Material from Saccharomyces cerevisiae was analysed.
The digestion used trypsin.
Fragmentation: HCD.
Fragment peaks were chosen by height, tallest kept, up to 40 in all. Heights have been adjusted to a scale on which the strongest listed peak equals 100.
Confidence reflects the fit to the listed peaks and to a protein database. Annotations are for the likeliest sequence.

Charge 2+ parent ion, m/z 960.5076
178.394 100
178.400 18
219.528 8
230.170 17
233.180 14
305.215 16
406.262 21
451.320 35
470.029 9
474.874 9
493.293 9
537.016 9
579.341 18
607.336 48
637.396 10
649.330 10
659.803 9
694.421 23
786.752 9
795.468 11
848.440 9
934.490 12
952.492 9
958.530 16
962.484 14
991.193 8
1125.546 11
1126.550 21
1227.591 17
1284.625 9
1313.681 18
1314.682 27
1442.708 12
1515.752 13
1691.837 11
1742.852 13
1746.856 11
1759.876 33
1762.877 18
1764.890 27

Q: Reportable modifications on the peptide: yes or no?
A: Yes. Mods: a TMTpro tag on the N-terminus and a TMTpro tag on K12.

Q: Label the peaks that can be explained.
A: y1 +K[+304.2071] at 451.32, y2 +W at 637.40, y3 +G at 694.42, y4 +T at 795.47, y5 +Y at 958.53, y9 at 1313.68, b1 +[+304.2071]-T at 406.26, b2 +S at 493.29, b3 +N at 607.34, b6 +PSG at 848.44, b7 +N at 962.48, b8 +Y at 1125.55, a3 at 579.34, a7 at 934.49, cleaved tag at 305.22, y9 13C at 1314.68

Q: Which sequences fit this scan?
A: [+304.2071]-TSNPSGNYTGWK[+304.2071] (99%)

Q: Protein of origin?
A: Proteasome subunit alpha type-3 (PRE9, P23638), residues 150 to 161.

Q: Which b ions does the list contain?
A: b1, b2, b3, b6, b7 and b8.